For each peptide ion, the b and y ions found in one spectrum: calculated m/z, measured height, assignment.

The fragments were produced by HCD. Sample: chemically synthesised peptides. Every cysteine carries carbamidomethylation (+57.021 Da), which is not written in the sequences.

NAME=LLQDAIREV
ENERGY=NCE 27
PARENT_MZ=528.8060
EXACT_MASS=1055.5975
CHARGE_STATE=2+
118.086,51 y1
227.175,288 b2
247.129,11 y2
294.179,7 y5++
355.234,74 b3
403.230,182 y3
405.745,10 b7++
415.722,253 y7++
470.267,57 b8++
472.264,93 y8++
516.314,133 y4
541.298,26 b5
587.351,188 y5
702.378,576 y6
810.483,32 b7
830.437,1000 y7
939.526,17 b8
943.521,122 y8

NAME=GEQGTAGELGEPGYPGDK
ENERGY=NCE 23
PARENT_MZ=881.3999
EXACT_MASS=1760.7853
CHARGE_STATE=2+
315.130,70 b3
372.151,44 b4
416.214,1000 y4
473.199,104 b5
544.236,101 b6
601.258,35 b7
730.300,101 b8
733.352,882 y7
788.368,145 y16++
843.384,210 b9
862.394,45 y8
919.416,363 y9
1029.448,370 b11
1032.500,199 y10
1161.542,45 y11
1218.564,295 y12
1289.601,179 y13
1346.586,356 b14
1447.670,120 y15

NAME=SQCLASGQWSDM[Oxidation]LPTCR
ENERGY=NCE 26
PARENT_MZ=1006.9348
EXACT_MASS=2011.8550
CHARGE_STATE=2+
175.119,56 y1
216.098,126 b2
335.150,26 y2
376.129,308 b3
436.197,28 y3
489.213,161 b4
533.250,1000 y4
560.250,187 b5
646.334,171 y5
647.282,83 b6
704.303,55 b7
793.370,99 y6
832.362,120 b8
899.389,204 y15++
908.396,165 y7
995.428,419 y8
1018.441,136 b9
1105.473,34 b10
1181.508,442 y9
1220.500,24 b11
1366.588,277 y11
1453.620,321 y12
1480.620,122 b13
1524.657,203 y13
1637.741,29 y14

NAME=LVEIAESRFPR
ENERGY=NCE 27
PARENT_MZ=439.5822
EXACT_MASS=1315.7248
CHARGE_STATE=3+
175.119,8 y1
213.160,72 b2
272.172,8 y2
288.174,1 y4++
331.690,51 y5++
342.202,12 b3
396.212,9 y6++
419.240,8 y3
431.730,53 y7++
455.286,1 b4
488.272,144 y8++
552.793,1000 y9++
602.328,239 y10++
662.373,3 y5
791.416,1 y6
862.453,3 y7

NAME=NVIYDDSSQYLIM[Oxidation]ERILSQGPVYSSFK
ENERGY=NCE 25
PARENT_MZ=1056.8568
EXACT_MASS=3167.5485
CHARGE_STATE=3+
147.113,25 y1
214.119,1000 b2
327.203,764 b3
805.930,67 y14++
879.448,217 y15++
884.451,84 y8
935.990,165 y16++
992.532,177 y17++
1035.514,285 b17++
1074.064,170 y18++
1138.093,134 y19++
1225.125,262 y21++
1282.639,282 y22++
1340.152,466 y23++
1421.684,953 y24++
1478.226,542 y25++

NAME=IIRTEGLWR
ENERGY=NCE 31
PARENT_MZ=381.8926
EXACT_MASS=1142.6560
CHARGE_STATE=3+
175.119,128 y1
192.142,1 b3++
227.175,7 b2
237.645,2 y3++
361.198,130 y2
383.277,10 b3
459.251,293 y7++
474.282,24 y3
484.324,5 b4
485.279,3 b8++
515.793,1000 y8++
531.304,132 y4
613.367,20 b5
660.346,31 y5
670.388,129 b6
761.394,117 y6

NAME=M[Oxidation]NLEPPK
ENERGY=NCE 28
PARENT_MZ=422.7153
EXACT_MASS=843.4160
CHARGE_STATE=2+
147.113,64 y1
244.166,216 y2
262.086,202 b2
292.176,4 y5++
341.218,1000 y3
375.170,179 b3
470.261,133 y4
504.212,80 b4
583.345,113 y5
601.265,18 b5
697.388,83 y6

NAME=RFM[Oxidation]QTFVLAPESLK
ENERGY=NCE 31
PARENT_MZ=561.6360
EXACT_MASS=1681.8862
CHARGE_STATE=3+
147.113,284 y1
260.197,42 y2
287.166,179 y5++
340.663,316 b5++
347.229,139 y3
414.197,37 b6++
451.212,48 b3
476.271,43 y4
552.819,45 y10++
573.324,1000 y5
579.271,132 b4
644.361,544 y6
680.318,481 b5
757.445,736 y7
768.898,45 b13++
827.387,594 b6
856.514,323 y8
926.455,386 b7

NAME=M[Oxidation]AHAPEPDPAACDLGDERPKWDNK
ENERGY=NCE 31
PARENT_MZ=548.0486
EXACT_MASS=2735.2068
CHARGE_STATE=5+
131.081,65 y2++
147.113,135 y1
214.092,66 b4++
261.156,427 y2
262.618,37 b5++
327.139,158 b6++
356.139,155 b3
358.189,51 y8+++
375.666,67 b7++
376.183,46 y3
415.539,30 y10+++
427.176,433 b4
433.179,150 b8++
453.233,76 y11+++
472.259,85 y7++
481.705,202 b9++
517.224,144 b10++
524.229,52 b5
536.780,498 y8++
544.919,142 y13+++
552.743,47 b11++
562.262,93 y4
568.598,88 y14+++
592.277,87 y15+++
594.294,141 y9++
622.805,1000 y10++
624.628,900 y16+++
653.271,808 b6
679.347,405 y11++
695.322,83 y18+++
736.860,430 y12++
787.410,57 y6
816.875,230 y13++
852.394,395 y14++
865.351,221 b8
887.912,193 y15++
936.439,107 y16++
1244.602,33 y10

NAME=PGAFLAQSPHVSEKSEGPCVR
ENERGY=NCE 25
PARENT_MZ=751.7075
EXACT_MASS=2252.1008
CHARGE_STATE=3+
155.081,150 b2
175.119,59 y1
226.119,405 b3
373.187,367 b4
466.735,60 y8++
486.271,351 b5
503.759,121 b10++
531.256,44 y9++
531.271,44 y4
553.293,64 b11++
557.308,183 b6
574.772,93 y10++
588.292,165 y5
596.809,35 b12++
624.306,58 y11++
661.330,40 b13++
685.367,97 b7
692.836,54 y12++
717.335,46 y6
725.378,158 b14++
741.362,381 y13++
772.399,63 b8
784.878,354 y14++
804.367,174 y7
833.415,97 b16++
848.907,396 y15++
884.426,1000 y16++
932.462,90 y8
940.968,577 y17++
1014.502,351 y18++
1050.021,138 y19++
1078.531,266 y20++
1148.536,86 y10

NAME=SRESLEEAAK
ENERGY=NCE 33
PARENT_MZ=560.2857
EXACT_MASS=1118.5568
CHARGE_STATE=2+
147.113,1000 y1
218.150,584 y2
244.140,61 b2
289.187,479 y3
351.674,38 b6++
373.183,38 b3
416.196,193 b7++
418.230,169 y4
451.714,127 b8++
487.233,46 b9++
547.272,45 y5
573.299,130 b5
702.342,420 b6
747.388,94 y7
831.384,957 b7
876.431,176 y8
902.421,805 b8
973.458,731 b9